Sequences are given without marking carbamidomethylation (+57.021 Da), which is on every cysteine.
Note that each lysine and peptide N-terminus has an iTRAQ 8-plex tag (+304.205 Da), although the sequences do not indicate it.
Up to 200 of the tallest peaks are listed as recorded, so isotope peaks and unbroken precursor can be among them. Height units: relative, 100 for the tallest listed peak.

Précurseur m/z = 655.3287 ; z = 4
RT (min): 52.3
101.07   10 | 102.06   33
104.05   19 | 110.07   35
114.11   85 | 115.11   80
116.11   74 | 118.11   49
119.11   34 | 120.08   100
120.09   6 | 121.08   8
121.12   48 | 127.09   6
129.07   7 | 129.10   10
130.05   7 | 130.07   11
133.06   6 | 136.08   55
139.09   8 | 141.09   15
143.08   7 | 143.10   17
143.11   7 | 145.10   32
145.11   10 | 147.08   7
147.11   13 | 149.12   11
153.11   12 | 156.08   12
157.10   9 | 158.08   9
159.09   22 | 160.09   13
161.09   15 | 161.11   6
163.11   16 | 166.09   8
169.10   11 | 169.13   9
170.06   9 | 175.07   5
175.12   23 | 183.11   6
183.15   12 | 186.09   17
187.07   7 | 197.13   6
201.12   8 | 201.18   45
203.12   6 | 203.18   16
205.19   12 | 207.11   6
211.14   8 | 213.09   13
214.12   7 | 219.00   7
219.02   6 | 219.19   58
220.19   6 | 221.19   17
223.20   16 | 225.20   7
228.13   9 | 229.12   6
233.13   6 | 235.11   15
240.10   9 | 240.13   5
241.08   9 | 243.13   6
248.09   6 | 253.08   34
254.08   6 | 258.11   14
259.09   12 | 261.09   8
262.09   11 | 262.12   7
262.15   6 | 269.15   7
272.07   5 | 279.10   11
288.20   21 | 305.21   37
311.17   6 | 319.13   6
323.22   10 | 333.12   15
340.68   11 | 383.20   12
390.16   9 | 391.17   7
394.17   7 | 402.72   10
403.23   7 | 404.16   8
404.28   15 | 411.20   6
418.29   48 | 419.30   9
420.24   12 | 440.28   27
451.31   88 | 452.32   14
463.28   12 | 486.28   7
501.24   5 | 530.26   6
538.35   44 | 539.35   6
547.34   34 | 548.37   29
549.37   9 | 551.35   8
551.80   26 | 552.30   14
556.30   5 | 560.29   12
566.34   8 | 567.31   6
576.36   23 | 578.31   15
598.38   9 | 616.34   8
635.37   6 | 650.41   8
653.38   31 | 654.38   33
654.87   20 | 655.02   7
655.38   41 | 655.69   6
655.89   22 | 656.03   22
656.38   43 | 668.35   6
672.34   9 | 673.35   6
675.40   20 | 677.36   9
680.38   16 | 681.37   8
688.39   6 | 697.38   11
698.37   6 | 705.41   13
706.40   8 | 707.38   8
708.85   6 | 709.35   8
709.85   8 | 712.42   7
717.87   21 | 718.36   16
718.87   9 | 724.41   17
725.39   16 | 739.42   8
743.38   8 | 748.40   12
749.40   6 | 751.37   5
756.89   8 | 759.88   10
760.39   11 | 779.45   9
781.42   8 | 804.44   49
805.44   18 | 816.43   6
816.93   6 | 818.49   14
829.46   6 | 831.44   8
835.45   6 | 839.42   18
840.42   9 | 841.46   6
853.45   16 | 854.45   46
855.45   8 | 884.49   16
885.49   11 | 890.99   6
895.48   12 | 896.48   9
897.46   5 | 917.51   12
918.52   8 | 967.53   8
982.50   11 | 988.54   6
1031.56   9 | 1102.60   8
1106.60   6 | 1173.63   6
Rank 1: LEQELNAANM[Oxidation]AMEEADSK, fair, 70%; alternatively LEQELNAANMAM[Oxidation]EEADSK, speculative, 30%
Positional isomers that this scan does not fully resolve.
Neutral mass: 2617.286 Da
Peak annotations, taking the likeliest candidate: 101.07 -> immonium Q; 102.06 -> immonium E; 104.05 -> immonium M; 114.11 -> tag reporter; 115.11 -> tag reporter; 116.11 -> tag reporter; 118.11 -> tag reporter; 119.11 -> tag reporter; 121.12 -> tag reporter; 333.12 -> internal-ANM[Oxidation]; 404.16 -> internal-AANM[Oxidation]; 418.29 -> b1; 419.30 -> b1 isotope; 451.31 -> y1; 452.32 -> y1 isotope; 538.35 -> y2; 539.35 -> y2 isotope; 547.34 -> b2; 635.37 -> y3-H2O; 653.38 -> y3; 675.40 -> b3; 706.40 -> y4-H2O; 707.38 -> y4-NH3; 724.41 -> y4; 804.44 -> b4; 805.44 -> b4 isotope; 835.45 -> y5-H2O; 853.45 -> y5; 917.51 -> b5; 918.52 -> b5 isotope; 982.50 -> y6; 1031.56 -> b6; 1102.60 -> b7; 1173.63 -> b8

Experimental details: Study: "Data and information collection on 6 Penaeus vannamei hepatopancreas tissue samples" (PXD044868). The sample under study is from Penaeus vannamei. Recorded for this sample: material: hepatopancreas; treatment: white spot syndrome virus infection; time: 12 h post infection. Cleaved with trypsin. The data come from Q Exactive HF.